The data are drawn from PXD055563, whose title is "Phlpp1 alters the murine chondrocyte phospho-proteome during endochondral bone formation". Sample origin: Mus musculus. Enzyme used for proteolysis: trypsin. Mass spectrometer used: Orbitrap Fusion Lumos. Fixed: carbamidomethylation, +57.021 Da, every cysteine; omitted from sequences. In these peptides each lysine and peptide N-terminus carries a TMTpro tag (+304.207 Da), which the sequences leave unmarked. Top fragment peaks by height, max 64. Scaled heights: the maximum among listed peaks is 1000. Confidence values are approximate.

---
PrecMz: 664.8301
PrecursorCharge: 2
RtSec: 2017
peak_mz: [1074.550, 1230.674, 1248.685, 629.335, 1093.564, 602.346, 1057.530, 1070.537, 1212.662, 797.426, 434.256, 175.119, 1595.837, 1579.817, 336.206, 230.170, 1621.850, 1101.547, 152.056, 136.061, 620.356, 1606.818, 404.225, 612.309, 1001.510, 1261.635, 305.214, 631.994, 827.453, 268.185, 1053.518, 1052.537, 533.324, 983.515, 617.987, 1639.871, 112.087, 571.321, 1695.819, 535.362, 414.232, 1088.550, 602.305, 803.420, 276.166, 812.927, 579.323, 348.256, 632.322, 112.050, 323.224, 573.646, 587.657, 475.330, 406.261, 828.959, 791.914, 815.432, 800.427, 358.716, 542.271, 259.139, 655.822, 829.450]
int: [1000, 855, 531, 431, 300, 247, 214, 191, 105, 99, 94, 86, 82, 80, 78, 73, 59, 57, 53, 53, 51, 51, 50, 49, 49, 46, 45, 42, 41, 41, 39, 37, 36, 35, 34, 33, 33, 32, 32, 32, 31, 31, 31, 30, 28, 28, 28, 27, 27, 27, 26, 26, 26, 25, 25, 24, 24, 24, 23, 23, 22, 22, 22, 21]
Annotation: y1 175.119, y2 276.166, y3 404.225, y5 629.335, b1 434.256, b2 533.324, y2-NH3 259.139, y5-NH3 612.309, y7-H3PO4 797.426, b3-H3PO4 602.346, b5-H3PO4 827.453, a1 406.261, p-H2O++ 655.822, immonium R-NH3 112.087, tag ion 305.214
Top hit: EVS[+79.9663]PQQTR
Estimated probability: 99%
Modified residues: phosphorylation on S3; Molecular formula: C46[13C]7H91N14[15N]2O21P; Theoretical neutral mass: 1327.6458 Da; Share of listed intensity explained: 21%; Bond coverage: 6 of 7; Protein: E3 ubiquitin-protein ligase RAD18 (Rad18, Q9QXK2); Organism: Mus musculus; Measured neutral mass: 1327.646 Da